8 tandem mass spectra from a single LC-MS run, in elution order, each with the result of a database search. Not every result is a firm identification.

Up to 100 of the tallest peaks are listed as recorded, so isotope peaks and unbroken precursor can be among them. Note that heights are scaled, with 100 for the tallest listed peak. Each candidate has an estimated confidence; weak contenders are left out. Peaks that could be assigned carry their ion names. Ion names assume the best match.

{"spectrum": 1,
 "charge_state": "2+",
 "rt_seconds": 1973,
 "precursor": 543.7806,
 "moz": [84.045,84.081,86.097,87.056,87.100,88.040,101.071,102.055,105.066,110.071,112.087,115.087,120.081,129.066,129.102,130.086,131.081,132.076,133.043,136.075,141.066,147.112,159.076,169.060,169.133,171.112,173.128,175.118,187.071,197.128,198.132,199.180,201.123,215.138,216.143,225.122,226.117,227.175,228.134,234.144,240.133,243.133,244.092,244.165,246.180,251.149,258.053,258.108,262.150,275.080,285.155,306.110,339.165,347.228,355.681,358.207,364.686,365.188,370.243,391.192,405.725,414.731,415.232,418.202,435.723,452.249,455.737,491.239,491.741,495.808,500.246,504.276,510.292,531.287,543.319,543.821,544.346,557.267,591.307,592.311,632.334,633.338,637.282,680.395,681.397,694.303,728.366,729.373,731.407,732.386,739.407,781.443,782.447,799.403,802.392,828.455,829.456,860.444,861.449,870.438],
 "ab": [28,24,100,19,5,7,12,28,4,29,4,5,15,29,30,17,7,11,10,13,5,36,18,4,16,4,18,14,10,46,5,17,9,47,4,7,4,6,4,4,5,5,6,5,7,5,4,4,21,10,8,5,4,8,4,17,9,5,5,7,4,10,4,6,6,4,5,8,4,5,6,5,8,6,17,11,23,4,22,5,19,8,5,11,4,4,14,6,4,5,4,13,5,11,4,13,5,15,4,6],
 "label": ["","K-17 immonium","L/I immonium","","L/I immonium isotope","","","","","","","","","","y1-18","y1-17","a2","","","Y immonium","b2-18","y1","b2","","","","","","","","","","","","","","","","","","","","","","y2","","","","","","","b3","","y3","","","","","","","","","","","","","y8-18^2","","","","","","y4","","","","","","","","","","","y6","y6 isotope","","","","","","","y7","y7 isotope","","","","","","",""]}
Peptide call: TGM[Oxidation]TGIYTVK
Conf.: 99%
Bonds covered: 7 of 9
Residues whose order the peaks leave open: T1-G2, G5-I6

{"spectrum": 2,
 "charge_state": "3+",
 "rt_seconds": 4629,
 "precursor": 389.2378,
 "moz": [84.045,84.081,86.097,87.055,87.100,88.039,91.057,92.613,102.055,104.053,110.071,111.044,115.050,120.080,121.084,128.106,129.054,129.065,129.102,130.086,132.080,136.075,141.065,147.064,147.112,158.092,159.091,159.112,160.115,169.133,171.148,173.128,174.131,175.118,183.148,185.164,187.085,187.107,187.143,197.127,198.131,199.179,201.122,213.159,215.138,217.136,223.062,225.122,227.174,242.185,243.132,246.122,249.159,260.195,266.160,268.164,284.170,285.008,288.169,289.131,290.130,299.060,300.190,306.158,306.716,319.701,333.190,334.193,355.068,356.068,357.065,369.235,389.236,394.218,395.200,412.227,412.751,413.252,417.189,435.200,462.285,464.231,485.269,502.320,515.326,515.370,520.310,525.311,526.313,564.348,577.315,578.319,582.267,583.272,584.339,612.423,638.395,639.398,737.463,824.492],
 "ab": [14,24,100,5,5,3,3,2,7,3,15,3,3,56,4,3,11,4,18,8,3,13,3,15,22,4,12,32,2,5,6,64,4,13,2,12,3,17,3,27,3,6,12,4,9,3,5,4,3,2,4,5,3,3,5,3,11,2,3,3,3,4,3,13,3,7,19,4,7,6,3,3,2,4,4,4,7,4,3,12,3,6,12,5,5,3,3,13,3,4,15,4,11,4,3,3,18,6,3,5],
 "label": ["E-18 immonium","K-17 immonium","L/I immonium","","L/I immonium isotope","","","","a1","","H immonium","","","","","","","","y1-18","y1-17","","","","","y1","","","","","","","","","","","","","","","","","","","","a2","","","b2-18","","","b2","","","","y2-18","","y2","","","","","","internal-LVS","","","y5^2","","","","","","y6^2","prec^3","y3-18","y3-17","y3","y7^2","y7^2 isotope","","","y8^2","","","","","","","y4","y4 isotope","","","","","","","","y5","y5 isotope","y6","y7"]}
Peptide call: ELVSVLLQHK
Conf.: 99%
Bonds covered: 8 of 9
Residues whose order the peaks leave open: E1-L2

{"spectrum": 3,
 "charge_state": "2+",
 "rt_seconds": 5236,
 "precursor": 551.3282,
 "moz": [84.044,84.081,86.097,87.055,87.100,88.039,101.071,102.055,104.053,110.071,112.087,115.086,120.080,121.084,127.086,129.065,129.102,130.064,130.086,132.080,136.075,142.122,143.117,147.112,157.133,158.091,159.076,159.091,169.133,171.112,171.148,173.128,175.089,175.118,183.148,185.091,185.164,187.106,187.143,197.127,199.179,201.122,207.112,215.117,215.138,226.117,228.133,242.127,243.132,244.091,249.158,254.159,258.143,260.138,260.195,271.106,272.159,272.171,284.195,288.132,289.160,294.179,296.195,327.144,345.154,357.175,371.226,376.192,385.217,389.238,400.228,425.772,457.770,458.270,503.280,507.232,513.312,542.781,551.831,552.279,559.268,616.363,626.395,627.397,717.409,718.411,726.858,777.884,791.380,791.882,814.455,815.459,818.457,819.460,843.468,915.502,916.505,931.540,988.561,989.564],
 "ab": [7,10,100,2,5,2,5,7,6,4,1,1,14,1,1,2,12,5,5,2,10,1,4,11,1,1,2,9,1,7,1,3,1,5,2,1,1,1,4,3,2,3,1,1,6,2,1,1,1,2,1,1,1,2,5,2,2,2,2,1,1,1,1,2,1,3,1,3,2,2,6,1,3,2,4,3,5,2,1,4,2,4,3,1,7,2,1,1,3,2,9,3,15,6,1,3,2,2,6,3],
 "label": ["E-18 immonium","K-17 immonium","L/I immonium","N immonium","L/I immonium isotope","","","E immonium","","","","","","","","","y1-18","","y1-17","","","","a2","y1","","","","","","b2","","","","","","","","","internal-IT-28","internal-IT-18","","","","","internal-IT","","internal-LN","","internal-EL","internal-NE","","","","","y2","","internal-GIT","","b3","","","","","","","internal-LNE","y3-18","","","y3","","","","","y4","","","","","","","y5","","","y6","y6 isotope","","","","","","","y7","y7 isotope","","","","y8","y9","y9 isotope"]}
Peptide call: LGITTLNELK
Conf.: 99%
Bonds covered: 9 of 9
Residues whose order the peaks leave open: none
Likely also present: WTGMIIGPAR (2+, m/z 551.30): y1 175.118, b2 288.132, b3 345.154, y4 400.228, y5 513.312, y6 626.395, y8 814.455, y9 915.502

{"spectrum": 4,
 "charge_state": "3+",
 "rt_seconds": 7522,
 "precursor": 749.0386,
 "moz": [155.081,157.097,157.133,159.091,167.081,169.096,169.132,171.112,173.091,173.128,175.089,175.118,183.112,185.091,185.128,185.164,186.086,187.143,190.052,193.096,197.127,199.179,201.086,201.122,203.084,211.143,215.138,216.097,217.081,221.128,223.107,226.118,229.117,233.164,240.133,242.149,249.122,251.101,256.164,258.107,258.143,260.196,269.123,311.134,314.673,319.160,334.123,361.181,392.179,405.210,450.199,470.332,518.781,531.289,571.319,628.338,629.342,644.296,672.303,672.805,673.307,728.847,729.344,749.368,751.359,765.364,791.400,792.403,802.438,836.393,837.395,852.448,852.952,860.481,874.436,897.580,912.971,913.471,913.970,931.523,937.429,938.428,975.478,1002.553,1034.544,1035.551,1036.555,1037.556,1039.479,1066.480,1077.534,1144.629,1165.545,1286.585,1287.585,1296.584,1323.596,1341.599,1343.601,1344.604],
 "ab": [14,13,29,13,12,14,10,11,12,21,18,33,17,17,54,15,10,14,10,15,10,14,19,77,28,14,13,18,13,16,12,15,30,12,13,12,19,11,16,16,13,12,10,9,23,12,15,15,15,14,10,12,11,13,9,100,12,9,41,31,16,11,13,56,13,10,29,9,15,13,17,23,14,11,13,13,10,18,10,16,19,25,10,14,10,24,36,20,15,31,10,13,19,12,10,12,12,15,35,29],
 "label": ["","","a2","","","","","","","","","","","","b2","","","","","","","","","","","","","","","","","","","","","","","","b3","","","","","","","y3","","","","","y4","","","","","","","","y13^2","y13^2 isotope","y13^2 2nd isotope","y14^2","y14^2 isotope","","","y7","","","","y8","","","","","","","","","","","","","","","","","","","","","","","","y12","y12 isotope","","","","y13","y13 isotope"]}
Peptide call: LAAEGVTFIGPDTHAIMAMGDK
Conf.: 99%
Bonds covered: 9 of 21
Residues whose order the peaks leave open: L1-A2, E4-F8, P11-H14, I16-A18, G20-K22

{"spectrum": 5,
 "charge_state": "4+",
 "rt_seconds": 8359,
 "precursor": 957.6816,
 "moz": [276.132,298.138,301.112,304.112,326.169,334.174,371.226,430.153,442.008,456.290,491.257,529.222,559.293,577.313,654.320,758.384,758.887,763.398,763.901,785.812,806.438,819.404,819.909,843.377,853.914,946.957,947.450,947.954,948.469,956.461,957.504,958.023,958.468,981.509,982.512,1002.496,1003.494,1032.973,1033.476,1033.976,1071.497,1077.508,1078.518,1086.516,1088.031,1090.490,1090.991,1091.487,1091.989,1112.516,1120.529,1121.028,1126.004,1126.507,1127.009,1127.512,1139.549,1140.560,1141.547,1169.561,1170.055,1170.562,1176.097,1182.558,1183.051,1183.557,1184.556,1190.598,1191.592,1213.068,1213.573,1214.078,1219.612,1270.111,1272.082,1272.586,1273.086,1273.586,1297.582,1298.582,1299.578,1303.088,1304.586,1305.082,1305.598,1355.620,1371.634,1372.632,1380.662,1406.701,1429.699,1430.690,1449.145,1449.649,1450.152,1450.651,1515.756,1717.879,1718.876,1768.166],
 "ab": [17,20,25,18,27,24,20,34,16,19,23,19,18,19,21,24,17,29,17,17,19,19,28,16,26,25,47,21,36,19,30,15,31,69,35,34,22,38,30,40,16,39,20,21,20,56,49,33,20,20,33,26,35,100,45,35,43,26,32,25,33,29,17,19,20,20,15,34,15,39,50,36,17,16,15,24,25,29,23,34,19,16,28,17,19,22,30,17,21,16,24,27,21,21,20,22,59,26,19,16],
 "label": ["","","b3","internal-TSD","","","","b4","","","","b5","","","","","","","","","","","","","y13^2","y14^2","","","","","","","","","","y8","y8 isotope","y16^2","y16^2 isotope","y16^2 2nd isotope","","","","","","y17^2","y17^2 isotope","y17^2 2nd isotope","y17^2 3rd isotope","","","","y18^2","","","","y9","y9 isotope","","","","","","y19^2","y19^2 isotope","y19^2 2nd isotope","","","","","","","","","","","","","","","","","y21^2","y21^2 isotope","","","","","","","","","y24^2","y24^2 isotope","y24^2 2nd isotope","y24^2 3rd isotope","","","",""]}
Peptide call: DGQEVTSDVTSTDELADGDWYYQIHSHLEYTPR
Conf.: 99%
Bonds covered: 13 of 32
Residues whose order the peaks leave open: D1-Q3, T6-V9, T10-T12, D13-E14, G18-D19, Y21-I24, S26-R33

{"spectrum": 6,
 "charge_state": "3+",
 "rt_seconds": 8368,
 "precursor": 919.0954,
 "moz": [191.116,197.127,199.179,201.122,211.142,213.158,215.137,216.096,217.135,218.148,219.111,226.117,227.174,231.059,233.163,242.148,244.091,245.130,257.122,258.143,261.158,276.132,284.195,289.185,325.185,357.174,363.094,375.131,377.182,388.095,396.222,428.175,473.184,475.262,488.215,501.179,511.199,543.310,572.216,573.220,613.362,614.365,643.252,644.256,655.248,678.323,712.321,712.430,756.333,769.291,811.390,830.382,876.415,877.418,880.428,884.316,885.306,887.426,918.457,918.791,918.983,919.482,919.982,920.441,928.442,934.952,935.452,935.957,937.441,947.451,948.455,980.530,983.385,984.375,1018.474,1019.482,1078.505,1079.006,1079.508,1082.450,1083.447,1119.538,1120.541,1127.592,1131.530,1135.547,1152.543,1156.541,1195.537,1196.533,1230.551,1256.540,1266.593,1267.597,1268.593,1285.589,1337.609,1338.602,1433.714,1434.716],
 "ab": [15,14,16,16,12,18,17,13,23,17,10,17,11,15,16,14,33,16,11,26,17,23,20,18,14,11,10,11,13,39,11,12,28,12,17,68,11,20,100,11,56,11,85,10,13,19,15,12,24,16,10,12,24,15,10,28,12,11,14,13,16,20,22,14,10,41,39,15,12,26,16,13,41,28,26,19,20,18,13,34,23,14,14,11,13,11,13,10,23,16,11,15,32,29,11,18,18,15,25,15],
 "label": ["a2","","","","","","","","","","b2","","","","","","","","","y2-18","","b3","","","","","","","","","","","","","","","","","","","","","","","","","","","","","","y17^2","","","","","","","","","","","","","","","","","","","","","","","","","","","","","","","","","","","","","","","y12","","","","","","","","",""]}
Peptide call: AFGAGADFVM[Oxidation]LGGMLAGHSESGGETIEK
Conf.: 55%
Other candidates: anything else 45%
Likely also present: FLASGAMPGSPTSNAVFTAASQADWAAK (3+, m/z 918.78): y2 218.148, b2 261.158, y3 289.185, y4 475.262, b7 678.323, y8 876.415, y9 947.451, y11 1119.538

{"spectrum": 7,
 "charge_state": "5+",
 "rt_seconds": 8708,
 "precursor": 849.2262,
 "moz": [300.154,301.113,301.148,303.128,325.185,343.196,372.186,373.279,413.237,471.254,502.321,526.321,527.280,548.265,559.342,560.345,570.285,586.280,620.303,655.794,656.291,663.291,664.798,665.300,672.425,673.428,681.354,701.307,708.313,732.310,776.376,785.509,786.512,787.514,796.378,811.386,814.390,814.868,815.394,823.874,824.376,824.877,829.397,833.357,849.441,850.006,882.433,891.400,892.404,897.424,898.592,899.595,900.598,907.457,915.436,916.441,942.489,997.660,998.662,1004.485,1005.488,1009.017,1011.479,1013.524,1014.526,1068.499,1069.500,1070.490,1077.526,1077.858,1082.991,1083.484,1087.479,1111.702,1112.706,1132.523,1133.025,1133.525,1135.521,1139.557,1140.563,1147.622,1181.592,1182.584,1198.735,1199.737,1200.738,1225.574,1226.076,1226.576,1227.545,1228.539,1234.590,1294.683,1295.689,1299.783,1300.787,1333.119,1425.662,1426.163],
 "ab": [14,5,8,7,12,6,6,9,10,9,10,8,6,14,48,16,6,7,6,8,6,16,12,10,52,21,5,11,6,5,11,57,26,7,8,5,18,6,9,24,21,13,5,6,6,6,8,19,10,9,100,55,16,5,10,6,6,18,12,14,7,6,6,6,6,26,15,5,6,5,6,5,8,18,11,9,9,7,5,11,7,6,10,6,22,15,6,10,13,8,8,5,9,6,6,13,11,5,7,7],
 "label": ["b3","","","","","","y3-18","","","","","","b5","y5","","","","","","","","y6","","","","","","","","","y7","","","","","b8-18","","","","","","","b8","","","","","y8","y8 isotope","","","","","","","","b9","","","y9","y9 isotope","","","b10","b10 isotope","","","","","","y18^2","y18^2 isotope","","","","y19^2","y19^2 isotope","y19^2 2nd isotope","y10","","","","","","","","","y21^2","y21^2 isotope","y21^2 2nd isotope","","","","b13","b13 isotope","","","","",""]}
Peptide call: AVENINSTIAPALVGQDVSVVEQERIDQMMLDLDGTENK
Conf.: 90%
Bonds covered: 15 of 38
Residues whose order the peaks leave open: A1-E3, N4-I5, N6-T8, P11-L13, V14-V18, S19-V20, E22-M29, G35-K39
Likely also present: ILQGSSELGYDAMLGEYVNMVEK (3+, m/z 849.41): y5 620.303, y7 882.433, y8 1011.479, y9 1068.499, b12 1234.590

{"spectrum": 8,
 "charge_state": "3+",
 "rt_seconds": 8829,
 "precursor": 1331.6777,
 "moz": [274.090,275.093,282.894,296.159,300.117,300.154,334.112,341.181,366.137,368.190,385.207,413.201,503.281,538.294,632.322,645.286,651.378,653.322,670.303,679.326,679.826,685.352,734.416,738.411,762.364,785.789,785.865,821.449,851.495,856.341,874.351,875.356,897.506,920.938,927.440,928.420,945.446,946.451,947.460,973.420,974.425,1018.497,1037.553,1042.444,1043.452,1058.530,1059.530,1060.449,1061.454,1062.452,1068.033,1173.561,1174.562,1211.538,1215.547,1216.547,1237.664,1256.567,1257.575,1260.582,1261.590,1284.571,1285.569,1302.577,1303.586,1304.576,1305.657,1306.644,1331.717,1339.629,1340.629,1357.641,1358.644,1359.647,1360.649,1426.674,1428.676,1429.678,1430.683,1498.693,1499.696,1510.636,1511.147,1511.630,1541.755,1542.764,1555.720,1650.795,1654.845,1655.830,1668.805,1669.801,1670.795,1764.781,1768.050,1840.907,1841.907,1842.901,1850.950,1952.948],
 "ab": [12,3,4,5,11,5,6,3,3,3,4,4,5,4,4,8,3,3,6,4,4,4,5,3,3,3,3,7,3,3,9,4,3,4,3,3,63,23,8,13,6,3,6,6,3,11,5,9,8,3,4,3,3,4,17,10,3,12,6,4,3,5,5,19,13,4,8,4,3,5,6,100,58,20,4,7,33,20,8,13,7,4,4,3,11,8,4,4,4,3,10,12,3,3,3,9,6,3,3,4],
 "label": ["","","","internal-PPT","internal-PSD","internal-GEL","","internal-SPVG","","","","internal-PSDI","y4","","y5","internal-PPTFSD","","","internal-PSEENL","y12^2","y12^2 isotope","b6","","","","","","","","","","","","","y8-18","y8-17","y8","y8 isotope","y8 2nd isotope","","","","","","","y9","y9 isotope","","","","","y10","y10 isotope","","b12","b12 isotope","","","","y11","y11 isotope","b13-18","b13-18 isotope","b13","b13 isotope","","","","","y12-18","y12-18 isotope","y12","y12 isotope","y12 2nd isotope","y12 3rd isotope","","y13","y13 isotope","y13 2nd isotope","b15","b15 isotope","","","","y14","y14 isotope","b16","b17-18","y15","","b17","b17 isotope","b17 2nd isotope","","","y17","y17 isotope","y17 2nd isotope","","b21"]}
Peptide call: LEPPTFSDGGDVSPVGLGGGLTVGELLAPSDIPSEENLEK
Conf.: 90%
Bonds covered: 18 of 39
Residues whose order the peaks leave open: L1-F6, S7-V12, P14-V15, G18-L21, T22-V23, G24-E25, P33-E35, N37-K40

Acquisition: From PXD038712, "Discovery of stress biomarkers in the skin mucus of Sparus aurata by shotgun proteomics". The biological source of the sample is Sparus aurata. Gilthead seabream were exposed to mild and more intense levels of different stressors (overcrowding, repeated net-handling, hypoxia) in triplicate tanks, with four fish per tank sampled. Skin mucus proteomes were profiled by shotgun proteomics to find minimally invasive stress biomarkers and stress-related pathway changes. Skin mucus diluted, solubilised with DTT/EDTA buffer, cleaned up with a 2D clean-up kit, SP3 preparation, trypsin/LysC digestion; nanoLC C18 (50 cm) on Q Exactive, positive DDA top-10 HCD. Experimental condition: material: skin mucus; treatment: hypoxia. The proteins were cleaved with trypsin. The instrument was Q Exactive.